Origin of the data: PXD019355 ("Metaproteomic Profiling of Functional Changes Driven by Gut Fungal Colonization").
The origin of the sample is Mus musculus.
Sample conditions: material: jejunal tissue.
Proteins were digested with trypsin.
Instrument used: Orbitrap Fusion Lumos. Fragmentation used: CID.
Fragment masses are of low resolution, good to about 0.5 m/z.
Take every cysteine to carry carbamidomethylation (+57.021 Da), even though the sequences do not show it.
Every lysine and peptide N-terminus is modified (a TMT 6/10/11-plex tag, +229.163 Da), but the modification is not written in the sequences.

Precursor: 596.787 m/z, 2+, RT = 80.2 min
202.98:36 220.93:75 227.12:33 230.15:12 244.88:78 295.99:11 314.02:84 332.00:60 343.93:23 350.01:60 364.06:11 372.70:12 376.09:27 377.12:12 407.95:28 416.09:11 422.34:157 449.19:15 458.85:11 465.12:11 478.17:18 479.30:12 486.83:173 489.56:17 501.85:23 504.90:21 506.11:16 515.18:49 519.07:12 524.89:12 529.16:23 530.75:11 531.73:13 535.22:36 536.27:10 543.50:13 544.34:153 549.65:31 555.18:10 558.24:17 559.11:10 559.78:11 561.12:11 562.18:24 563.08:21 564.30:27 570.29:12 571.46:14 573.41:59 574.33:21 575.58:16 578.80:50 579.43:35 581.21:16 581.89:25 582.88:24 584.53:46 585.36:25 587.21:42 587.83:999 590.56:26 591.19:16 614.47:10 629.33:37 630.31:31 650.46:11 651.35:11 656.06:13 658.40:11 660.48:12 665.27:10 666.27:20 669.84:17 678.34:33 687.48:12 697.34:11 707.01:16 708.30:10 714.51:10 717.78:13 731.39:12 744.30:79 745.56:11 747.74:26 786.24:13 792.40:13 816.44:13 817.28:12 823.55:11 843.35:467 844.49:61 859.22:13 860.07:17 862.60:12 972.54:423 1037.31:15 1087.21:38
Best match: WVNDVEDS [99%]
Theoretical neutral mass: 1191.5611 Da
Bond coverage: 5 of 7
Neutral mass: 1191.559 Da
Peak identities: 202.98 [y2-H2O+], 220.93 [y2+], 332.00 [y3-H2O+], 350.01 [y3+], 515.18 [b2+], 564.30 [y5+], 587.83 [p-H2O++], 629.33 [b3+], 678.34 [y6+], 744.30 [b4+], 843.35 [b5+], 844.49 [b5+ isotope], 972.54 [b6+]